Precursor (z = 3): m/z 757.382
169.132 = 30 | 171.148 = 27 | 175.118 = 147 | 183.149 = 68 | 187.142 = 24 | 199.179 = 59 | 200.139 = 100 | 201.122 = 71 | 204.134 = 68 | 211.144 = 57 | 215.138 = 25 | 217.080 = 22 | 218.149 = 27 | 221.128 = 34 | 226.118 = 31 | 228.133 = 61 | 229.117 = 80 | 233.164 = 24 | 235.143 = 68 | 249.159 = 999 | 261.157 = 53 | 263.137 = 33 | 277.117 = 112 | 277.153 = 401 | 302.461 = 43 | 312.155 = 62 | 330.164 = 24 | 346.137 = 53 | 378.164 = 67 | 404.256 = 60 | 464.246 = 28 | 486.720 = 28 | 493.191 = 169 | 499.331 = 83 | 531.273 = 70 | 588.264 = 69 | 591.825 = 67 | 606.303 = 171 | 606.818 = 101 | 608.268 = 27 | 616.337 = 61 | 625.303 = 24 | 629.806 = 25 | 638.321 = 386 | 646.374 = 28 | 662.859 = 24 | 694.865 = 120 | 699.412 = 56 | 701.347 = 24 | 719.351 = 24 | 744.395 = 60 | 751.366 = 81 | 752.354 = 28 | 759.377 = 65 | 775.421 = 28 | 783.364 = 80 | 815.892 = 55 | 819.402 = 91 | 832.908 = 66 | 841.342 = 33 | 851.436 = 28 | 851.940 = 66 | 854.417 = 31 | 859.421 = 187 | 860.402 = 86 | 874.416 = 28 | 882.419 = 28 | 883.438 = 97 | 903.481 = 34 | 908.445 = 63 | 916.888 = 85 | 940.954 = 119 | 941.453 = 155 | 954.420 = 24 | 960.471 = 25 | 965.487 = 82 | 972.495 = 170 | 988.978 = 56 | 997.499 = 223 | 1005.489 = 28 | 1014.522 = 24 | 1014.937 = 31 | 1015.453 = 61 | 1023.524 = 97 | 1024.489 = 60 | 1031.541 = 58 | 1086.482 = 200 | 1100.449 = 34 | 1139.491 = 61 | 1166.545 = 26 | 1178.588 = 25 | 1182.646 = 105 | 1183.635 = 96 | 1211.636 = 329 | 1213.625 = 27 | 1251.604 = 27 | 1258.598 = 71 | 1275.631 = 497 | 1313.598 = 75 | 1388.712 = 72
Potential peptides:
- YIIDTFELPM(ox)QQEELTKR (firm)
Mods: oxidation on M10; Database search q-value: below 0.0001; Taxon: Nasonia vitripennis; Residues whose order the peaks leave open: Y1-I2, E14-L15, T16-K17
Peak identities:
175.118 → y1
183.149 → internal LP-CO
187.142 → internal LT-CO
201.122 → internal ID-CO
211.144 → internal LP
215.138 → internal LT
217.080 → internal DT
229.117 → internal ID
249.159 → a2
277.117 → internal FE
277.153 → b2
312.155 → internal IDT-H2O
330.164 → internal IDT
378.164 → internal TFE
404.256 → y3
493.191 → internal DTFE
499.331 → y4-H2O
606.303 → b5
629.806 → y10-NH3^2
638.321 → y10^2
646.374 → y5
662.859 → y11-CH4SO^2
694.865 → y11^2
751.366 → precursor-H2O^3
759.377 → y12^2
775.421 → y6
832.908 → y13^2
851.436 → y14-CH4SO^2
874.416 → y14-H2O^2
882.419 → b7
883.438 → y14^2
903.481 → y7
940.954 → y15^2
941.453 → y15^2 isotope
965.487 → y16-CH4SO^2
988.978 → y16-NH3^2
997.499 → y16^2
1014.522 → y8-NH3
1031.541 → y8
1178.588 → y9
1211.636 → y10-CH4SO
1258.598 → y10-NH3
1275.631 → y10
1388.712 → y11

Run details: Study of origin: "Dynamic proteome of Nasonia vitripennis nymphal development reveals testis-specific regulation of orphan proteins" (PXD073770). Sample from Nasonia vitripennis. The proteins underwent trypsin digestion. The data come from Q Exactive HF.